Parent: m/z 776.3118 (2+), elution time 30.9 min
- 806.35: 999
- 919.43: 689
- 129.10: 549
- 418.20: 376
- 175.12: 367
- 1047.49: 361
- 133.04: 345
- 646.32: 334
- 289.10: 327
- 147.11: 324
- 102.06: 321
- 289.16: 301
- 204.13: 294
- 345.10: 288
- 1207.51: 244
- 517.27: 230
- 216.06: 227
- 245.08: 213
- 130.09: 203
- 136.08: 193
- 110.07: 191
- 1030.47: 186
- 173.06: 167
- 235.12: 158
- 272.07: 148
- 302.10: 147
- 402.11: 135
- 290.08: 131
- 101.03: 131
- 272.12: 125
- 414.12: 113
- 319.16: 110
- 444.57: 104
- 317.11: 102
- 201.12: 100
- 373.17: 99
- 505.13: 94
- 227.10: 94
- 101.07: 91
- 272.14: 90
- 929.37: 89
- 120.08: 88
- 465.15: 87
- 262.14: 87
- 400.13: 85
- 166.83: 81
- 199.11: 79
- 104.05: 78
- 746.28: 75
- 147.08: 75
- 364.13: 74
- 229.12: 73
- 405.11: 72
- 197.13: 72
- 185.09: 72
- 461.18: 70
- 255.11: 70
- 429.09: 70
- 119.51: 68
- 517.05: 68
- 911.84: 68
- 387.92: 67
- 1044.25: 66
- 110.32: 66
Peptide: [Carbamyl]-GDEC[Carbamidomethyl]QLC[Carbamidomethyl]EVENR - confident
Modified residues: carbamylation on the N-terminus, carbamidomethylation on C4 and carbamidomethylation on C7 | Theoretical neutral mass: 1550.6090 Da | Matched intensity: 59% | Cleavages seen: 11 of 11 | From protein: Attractin (ATRN, O75882) | Residues: 1134-1145 | Measured neutral mass: 1550.609 Da
Labelled peaks: y1 +R 175.12; y2 +N 289.16; y3 +E 418.20; y4 +V 517.27; y5 +E 646.32; y6 +C[Carbamidomethyl] 806.35; y7 +L 919.43; y8 +Q 1047.49; y9 +C[Carbamidomethyl] 1207.51; b1 +[Carbamyl]-G 101.03; b2 +D 216.06; b3 +E 345.10; b6 +C[Carbamidomethyl]QL 746.28; y2-NH3 272.14; y8-NH3 1030.47; a3 317.11; int. EV-CO 201.12; int. EV 229.12; int. DE 245.08; int. EC[Carbamidomethyl]-H2O 272.07; int. C[Carbamidomethyl]Q 289.10; int. EC[Carbamidomethyl] 290.08; int. DEC[Carbamidomethyl] 405.11; Imm-Q 101.07; Imm-E 102.06; Imm-C(cam) 133.04

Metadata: The biological source of the sample is Homo sapiens. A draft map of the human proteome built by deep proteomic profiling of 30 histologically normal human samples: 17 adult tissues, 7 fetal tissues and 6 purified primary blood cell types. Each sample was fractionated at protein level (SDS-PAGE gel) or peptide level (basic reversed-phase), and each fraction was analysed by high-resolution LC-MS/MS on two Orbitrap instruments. The sample was digested using trypsin. The fragmentation method was HCD.